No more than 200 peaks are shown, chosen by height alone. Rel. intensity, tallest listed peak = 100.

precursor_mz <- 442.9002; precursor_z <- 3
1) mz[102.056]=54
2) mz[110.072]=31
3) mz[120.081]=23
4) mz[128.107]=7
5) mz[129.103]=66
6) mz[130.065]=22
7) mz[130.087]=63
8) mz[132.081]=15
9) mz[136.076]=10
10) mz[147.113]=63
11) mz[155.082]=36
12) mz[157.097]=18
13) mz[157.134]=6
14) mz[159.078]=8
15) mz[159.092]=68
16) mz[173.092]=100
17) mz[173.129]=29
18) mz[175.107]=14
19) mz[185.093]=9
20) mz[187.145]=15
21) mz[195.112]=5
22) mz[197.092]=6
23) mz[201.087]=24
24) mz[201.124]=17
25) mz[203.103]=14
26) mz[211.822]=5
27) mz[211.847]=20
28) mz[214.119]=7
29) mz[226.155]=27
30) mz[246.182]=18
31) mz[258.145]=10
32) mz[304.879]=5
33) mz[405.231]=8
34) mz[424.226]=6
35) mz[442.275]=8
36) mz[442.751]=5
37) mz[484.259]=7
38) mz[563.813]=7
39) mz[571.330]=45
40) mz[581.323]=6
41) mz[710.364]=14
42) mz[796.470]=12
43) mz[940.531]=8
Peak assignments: [(147.113, "y_1"), (246.182, "y_2"), (571.330, "y_5"), (796.470, "y_7"), (940.531, "y_9"), (563.813, "y_10^2"), (201.087, "b_2"), (129.103, "y_1-H2O"), (130.087, "y_1-NH3"), (173.092, "a_2"), (157.097, "int(SP-CO)"), (185.093, "int(SP)"), (195.112, "int(PP)"), (226.155, "int(PK)"), (102.056, "imm(E)"), (159.092, "imm(W)")]
Matches:
1) AEWGSPKPPMVK, probability 99%
Modifications: none
Chemical formula: C61H95N15O16S
Calculated mass: 1325.6802 Da
Error: -1.1 ppm
Intensity explained: 62%
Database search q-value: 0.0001
From protein: 3'-5' exoribonuclease YhaM (yhaM, O07521)
Neutral mass: 1325.679 Da
Residues whose order the peaks leave open: A1-E2, G4-S5, P6-K7, P8-M10

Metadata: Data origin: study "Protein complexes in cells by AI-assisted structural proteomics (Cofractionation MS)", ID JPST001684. Sample from Bacillus subtilis subsp. subtilis str. 168. Recorded for this sample: strain: 168. Enzyme: trypsin. Note that the instrument was Q Exactive.